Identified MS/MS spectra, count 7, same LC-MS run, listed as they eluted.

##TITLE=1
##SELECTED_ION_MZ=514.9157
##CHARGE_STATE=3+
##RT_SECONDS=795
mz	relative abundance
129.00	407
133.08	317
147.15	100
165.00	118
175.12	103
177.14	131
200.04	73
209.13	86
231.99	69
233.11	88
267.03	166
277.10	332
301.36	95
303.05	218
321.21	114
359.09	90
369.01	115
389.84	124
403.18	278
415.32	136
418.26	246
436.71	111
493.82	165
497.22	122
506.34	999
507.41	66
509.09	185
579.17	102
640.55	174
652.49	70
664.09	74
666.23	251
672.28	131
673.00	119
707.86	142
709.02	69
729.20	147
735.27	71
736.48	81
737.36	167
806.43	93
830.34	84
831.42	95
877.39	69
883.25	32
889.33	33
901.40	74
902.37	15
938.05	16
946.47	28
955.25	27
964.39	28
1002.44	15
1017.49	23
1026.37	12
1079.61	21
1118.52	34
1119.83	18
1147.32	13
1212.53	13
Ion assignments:
y1+	175.12
y2+	303.05
y4+	579.17
y5+	666.23
y6+	737.36
y6++	369.01
y11++	672.28
y12++	736.48
b2+	200.04
b3+	301.36
b6+	735.27
b7+	806.43
b8+	877.39
b9+	964.39
b6-H2O++	359.09
b9-H2O+	946.47
prec-H2O+++	509.09
What it could be:
1. AKTRDYAASM[+15.9949]EQR (0.99)
Modified residues: oxidation on M10 | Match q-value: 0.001 | Precursor neutral mass: 1541.725 Da

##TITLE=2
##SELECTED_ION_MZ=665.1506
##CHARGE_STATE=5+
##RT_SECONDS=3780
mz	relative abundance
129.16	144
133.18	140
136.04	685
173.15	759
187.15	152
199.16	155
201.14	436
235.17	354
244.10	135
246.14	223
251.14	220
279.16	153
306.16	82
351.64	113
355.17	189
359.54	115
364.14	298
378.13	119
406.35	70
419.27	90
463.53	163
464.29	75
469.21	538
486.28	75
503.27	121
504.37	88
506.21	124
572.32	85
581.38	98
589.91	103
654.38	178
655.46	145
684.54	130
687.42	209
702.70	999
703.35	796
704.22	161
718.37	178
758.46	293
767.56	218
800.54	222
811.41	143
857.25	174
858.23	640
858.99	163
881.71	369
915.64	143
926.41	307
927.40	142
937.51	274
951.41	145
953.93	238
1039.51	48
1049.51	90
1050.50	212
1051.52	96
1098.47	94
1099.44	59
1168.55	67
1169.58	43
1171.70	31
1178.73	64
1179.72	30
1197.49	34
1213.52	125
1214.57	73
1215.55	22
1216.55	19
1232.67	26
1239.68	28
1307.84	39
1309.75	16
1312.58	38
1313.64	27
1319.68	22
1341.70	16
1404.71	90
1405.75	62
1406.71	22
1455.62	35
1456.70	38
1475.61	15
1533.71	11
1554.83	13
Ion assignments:
y2+	246.14
y4+	503.27
y6+	687.42
y7+	800.54
y8+	937.51
y8++	469.21
y9+	1050.50
y10+	1178.73
y10++	589.91
y11+	1307.84
y11++	654.38
y12++	702.70
y13++	767.56
y15++	881.71
y22+++	858.23
y24+++	915.64
y25+++	953.93
b2+	201.14
b3+	364.14
b12+	1319.68
y4-NH3+	486.28
a2+	173.15
y12+ or a13+	1404.71
imm Y	136.04
y9+ iso1	1051.52
y10+ iso1	1179.72
What it could be:
1. SLYVDTAPMRGQIQDIEPEQIHLAIKEAR (0.99)
Modified residues: none | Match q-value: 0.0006 | Precursor neutral mass: 3320.717 Da

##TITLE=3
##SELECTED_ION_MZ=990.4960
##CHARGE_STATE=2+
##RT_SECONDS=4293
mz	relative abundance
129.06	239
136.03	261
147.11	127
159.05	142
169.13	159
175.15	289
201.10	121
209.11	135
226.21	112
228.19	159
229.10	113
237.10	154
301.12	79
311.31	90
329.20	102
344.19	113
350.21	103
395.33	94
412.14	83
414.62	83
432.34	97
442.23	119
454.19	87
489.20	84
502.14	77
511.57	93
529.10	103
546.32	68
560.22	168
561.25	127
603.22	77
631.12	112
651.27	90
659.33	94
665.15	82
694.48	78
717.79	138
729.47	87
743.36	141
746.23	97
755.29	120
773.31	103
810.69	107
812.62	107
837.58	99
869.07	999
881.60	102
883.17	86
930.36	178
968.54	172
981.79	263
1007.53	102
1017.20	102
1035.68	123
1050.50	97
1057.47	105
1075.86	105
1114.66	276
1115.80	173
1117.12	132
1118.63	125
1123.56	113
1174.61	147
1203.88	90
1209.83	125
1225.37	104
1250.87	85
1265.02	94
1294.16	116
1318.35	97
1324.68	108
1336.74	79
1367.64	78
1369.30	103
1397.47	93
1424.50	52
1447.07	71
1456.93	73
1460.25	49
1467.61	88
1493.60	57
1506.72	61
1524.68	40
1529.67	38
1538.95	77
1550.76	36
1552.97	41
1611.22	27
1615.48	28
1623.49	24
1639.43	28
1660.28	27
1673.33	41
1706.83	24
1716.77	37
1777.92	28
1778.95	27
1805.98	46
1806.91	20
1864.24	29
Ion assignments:
y1+	175.15
y5+	603.22
y8+	930.36
y12+	1467.61
y13++	812.62
y14++	869.07
b2+	129.06
b9+	1050.50
b13+	1506.72
b15+	1706.83
b16+	1805.98
b3-H2O+	226.21
b6-NH3+	659.33
b7-NH3+	773.31
a4+	329.20
a16+	1777.92
prec-H2O++	981.79
imm Y	136.03
b16+ iso1	1806.91
What it could be:
1. GADLRYNMELTLEEAVR (0.99)
Modified residues: none | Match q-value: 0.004 | Precursor neutral mass: 1978.977 Da

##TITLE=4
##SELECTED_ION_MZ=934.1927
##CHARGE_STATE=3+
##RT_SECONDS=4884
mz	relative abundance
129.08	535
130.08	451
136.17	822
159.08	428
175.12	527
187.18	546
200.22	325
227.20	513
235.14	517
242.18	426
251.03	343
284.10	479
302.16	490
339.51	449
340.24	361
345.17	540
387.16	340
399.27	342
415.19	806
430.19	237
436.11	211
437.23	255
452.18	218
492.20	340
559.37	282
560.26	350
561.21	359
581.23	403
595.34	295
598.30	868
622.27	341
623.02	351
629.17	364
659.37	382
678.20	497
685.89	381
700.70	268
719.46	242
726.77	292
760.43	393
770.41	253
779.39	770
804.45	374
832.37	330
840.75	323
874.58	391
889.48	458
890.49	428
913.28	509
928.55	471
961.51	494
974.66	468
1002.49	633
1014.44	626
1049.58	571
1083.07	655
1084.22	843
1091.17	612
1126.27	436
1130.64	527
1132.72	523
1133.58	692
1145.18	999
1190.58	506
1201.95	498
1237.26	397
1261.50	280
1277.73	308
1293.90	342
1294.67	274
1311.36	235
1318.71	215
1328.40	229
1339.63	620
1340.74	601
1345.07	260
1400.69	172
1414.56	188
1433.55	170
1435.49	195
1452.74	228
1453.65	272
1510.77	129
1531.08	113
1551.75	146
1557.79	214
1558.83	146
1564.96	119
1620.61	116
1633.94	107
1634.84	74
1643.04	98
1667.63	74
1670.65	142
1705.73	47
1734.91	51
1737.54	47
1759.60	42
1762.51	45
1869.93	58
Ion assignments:
y7+	760.43
y8+	889.48
y9+	1002.49
y10+	1130.64
y20++	1145.18
y21++	1201.95
y22++	1237.26
y23++	1293.90
b4+	399.27
b14+	1557.79
b14++	779.39
b19++	1049.58
y1-H2O+	129.08
b24-H2O++	1318.71
a2+	187.18
b14-H2O++ or b8-NH3+	770.41
prec-H2O+++	928.55
b14+ iso1	1558.83
What it could be:
1. ITLALAGFRQEDLEIQLEGTRLSVK (0.99)
Modified residues: none | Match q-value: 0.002 | Precursor neutral mass: 2799.556 Da

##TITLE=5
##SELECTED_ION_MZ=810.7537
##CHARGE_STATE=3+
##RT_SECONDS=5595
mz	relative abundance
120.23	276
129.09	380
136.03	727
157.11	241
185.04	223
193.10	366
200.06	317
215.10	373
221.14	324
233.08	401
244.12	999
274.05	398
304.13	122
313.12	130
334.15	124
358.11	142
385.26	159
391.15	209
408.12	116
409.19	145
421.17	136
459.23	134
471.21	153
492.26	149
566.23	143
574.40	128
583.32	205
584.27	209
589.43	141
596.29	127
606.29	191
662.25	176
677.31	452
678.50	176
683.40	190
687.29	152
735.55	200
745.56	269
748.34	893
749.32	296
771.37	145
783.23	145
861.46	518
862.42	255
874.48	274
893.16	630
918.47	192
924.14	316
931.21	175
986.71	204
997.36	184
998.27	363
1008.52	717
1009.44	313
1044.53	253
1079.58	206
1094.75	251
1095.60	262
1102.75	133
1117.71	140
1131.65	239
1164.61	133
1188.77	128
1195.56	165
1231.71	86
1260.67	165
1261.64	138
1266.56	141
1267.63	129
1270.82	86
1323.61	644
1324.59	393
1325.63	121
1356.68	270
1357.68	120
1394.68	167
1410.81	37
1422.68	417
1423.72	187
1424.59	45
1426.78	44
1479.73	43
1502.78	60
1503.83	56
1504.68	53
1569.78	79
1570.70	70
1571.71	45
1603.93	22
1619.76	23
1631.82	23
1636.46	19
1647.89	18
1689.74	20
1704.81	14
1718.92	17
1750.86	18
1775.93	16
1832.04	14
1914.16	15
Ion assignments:
y2+	244.12
y3+	391.15
y4+	492.26
y5+	606.29
y6+	677.31
y7+	748.34
y8+	861.46
y9+	1008.52
y11+	1164.61
y17++	874.48
y18++	924.14
y19++	997.36
b3+	274.05
b5+	584.27
b6+	683.40
b11+	1195.56
b12+	1266.56
b13+	1323.61
b13++	662.25
b14+	1422.68
b15+	1569.78
y1-H2O+	129.09
b2-H2O+	185.04
b5-H2O+	566.23
b11-H2O++	589.43
a4+	409.19
y11++ or y17+++	583.32
imm Y	136.03
y6+ iso1	678.50
y7+ iso1	749.32
y8+ iso1	862.42
y9+ iso1	1009.44
b12+ iso1	1267.63
b13+ iso1	1324.59
b14+ iso1	1423.72
b15+ iso1	1570.70
What it could be:
1. SDAYFVLRDGAAGVFLAANTFPK (0.99)
Modified residues: none | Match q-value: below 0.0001 | Precursor neutral mass: 2429.239 Da

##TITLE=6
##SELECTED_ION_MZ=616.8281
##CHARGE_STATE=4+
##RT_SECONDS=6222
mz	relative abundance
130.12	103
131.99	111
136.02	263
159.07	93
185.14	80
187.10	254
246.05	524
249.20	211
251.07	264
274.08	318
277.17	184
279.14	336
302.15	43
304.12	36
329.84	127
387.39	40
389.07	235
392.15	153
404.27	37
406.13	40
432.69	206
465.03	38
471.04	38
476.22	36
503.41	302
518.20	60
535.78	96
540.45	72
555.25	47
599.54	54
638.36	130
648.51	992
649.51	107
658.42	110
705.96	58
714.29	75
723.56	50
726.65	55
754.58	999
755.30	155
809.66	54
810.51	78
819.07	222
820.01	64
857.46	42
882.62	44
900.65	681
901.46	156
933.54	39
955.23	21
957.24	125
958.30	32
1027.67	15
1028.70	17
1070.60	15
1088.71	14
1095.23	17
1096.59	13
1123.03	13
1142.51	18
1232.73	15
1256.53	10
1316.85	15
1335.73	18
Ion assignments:
y4++	279.14
y5+	658.42
y5++	329.84
y6++	387.39
y9+	1070.60
y9++	535.78
y11++	648.51
y11+++	432.69
y12++	705.96
y12+++	471.04
y13++	754.58
y13+++	503.41
y14++	819.07
y15++	900.65
y16+++	638.36
b2+	274.08
b3+	389.07
y6-H2O+	755.30
a2+	246.05
y16++ or b7+	957.24
imm Y	136.02
imm W	159.07
What it could be:
1. SWDYLYEPDPKALLDTLLRR (0.99)
Modified residues: none | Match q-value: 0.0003 | Precursor neutral mass: 2463.283 Da

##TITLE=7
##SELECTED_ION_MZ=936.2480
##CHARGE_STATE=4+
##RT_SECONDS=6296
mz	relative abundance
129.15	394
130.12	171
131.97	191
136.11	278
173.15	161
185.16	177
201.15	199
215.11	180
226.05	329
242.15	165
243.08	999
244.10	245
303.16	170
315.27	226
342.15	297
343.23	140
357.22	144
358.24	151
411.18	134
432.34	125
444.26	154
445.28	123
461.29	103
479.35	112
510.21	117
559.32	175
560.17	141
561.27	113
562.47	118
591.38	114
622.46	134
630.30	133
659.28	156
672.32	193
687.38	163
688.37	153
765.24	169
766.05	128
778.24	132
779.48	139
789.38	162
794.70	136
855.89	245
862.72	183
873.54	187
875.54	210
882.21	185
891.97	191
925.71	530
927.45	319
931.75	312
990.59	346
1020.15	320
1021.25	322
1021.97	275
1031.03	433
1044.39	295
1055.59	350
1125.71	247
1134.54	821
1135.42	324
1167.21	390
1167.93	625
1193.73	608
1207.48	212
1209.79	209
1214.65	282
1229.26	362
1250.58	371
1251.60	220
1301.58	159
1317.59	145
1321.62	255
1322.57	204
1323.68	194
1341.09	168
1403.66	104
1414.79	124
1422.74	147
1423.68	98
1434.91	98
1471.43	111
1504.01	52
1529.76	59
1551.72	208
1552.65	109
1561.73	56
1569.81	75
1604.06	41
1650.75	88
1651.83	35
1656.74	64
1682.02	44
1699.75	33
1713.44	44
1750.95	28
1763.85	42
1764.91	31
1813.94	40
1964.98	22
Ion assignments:
y2+	303.16
y3+	432.34
y4+	561.27
y6+	789.38
y10+	1250.58
y11+	1321.62
y12+	1422.74
y13+	1551.72
y14+	1650.75
y15+	1763.85
y18++	1031.03
y21++	1193.73
y22++	1229.26
y23+++	862.72
y26++	1434.91
y31+++	1134.54
y32+++	1167.21
b2+	243.08
b3+	342.15
b10+	1044.39
b16+	1682.02
y1-H2O+	129.15
y5-H2O+	672.32
y18-H2O++	1021.97
b2-NH3+	226.05
a2+	215.11
b9-H2O+ or y25-H2O+++	927.45
prec-H2O++++	931.75
y10+ iso1	1251.60
y11+ iso1	1322.57
y12+ iso1	1423.68
y13+ iso1	1552.65
y14+ iso1	1651.83
y15+ iso1	1764.91
What it could be:
1. NQVEQAGFAVLKAPDIPSILVETAFISNVEEERK (0.99)
Modified residues: none | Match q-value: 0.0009 | Precursor neutral mass: 3740.963 Da

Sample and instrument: The proteins had been digested by trypsin. Note that the data were acquired on Orbitrap Fusion with HCD fragmentation. Fragment masses are of low resolution, good to about 0.5 m/z.